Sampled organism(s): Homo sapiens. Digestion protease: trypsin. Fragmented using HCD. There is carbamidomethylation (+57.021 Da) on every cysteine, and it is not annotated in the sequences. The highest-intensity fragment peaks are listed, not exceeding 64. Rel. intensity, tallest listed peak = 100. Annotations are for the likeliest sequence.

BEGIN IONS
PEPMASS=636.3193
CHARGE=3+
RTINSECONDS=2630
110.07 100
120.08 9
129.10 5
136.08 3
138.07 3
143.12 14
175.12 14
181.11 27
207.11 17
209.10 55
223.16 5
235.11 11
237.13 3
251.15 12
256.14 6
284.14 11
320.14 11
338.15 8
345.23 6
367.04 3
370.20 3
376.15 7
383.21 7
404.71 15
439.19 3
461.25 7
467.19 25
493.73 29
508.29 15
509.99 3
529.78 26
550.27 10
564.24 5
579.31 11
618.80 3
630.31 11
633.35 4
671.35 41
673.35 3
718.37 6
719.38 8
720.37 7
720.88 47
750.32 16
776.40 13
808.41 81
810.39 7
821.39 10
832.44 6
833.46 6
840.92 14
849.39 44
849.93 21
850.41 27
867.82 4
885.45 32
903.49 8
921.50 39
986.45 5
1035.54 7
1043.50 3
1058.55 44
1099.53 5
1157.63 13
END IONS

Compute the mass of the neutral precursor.
Using (m/z − 1.00728) × 3, the mass is 1905.936 Da.

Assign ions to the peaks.
| m/z | ion |
|---|---|
| 175.12 | y_1 +R |
| 345.23 | y_3 +GL |
| 508.29 | y_4 +Y |
| 671.35 | y_5 +Y |
| 808.41 | y_6 +H |
| 404.71 | y_6²⁺ |
| 921.50 | y_7 +L |
| 461.25 | y_7²⁺ |
| 1058.55 | y_8 +H |
| 529.78 | y_8²⁺ |
| 1157.63 | y_9 +V |
| 579.31 | y_9²⁺ |
| 720.88 | y_11²⁺ +PW |
| 849.93 | y_13²⁺ +EE |
| 885.45 | y_14²⁺ +A |
| 209.10 | b_2 +HA |
| 338.15 | b_3 +E |
| 467.19 | b_4 +E |
| 564.24 | b_5 +P |
| 750.32 | b_6 +W |
| 849.39 | b_7 +V |
| 986.45 | b_8 +H |
| 493.73 | b_8²⁺ |
| 1099.53 | b_9 +L |
| 550.27 | b_9²⁺ |
| 618.80 | b_10²⁺ +H |
| 776.40 | y_12-H2O²⁺ |
| 840.92 | y_13-H2O²⁺ |
| 320.14 | b_3-H2O |
| 181.11 | a_2 |
| 821.39 | a_7 |
| 630.31 | precursor-H2O³⁺ |
| 223.16 | internal HL-CO |
| 237.13 | internal VH |
| 251.15 | internal HL |
| 256.14 | internal PW-CO |
| 284.14 | internal PW |
| 383.21 | internal PWV |
| 633.35 | internal PWVHL |
| 110.07 | immonium H |
| 136.08 | immonium Y |

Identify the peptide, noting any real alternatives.
HAEEPWVHLHYYGLR
Conf.: confident

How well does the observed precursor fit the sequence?
Theory gives m/z 636.3164; the error is then +4.5 ppm.

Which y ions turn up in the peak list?
y1, y3, y4, y5, y6, y7, y8, y9, y11, y13 and y14.

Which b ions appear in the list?
b2, b3, b4, b5, b6, b7, b8, b9 and b10.